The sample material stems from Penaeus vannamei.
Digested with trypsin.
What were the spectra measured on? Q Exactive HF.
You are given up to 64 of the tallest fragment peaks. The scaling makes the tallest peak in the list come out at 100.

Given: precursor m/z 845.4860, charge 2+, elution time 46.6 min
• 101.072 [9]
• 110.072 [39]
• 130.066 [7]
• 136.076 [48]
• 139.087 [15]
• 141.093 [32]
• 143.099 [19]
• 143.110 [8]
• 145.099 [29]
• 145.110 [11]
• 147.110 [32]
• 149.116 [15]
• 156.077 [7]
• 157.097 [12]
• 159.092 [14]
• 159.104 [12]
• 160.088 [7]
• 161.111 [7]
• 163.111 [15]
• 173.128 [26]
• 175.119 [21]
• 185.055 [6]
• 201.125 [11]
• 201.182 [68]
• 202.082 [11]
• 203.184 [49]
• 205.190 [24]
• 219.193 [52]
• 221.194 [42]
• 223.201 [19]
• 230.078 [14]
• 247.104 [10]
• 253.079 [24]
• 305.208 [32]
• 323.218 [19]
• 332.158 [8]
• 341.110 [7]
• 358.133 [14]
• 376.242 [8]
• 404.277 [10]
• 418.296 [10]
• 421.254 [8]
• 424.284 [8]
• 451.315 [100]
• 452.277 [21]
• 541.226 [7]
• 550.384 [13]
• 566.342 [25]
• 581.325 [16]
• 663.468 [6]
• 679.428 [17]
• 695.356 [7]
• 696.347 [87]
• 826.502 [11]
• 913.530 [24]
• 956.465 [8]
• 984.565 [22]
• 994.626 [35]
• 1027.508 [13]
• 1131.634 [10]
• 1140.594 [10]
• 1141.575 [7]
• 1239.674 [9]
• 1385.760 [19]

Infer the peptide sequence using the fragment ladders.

From precursor m/z 845.4860 and charge 2+, the neutral mass comes to 1688.957 Da.

Reading the y ions from the C-terminus, with water plus a proton (19.018) as the start:
y1 451.315: +432.297 = K(+304.21)
y2 550.384: +99.069 = V
y3 663.468: +113.084 = L/I
y ion 994.626: +331.158 = an unresolved gap
Last y -> MH+ (whole peptide): 695.34 = an unresolved gap

With a proton (1.007) as the starting point, the b ladder from the N-terminus reads:
b1 452.277: +451.270 = F with the terminal +304.21
b2 581.325: +129.048 = E
b3 696.347: +115.022 = D
b5 956.465: +260.118 = perhaps L/I + M(+15.99), or P + Y (order unknown)
b6 1027.508: +71.043 = A
b7 1140.594: +113.086 = L/I
b8 1239.674: +99.080 = V
(MH+ - H2O) less the final b ion: 432.28 = K(+304.21)

Sequence with mass gaps: [+304.2054]-FED<260.118>ALVK[+304.2054]. Each L may be isoleucine.

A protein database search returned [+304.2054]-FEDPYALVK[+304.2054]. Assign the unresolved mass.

- PY: calculated 260.116, observed 260.118
The whole peptide comes to 1688.960 Da, against 1688.957 measured.

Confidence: 99%
Peak identities:
y1	451.315
y2	550.384
y3	663.468
y6	994.626
b1	452.277
b2	581.325
b3	696.347
b5	956.465
b6	1027.508
b7	1140.594
b8	1239.674
a1	424.284
internal PYA	332.158
immonium Y	136.076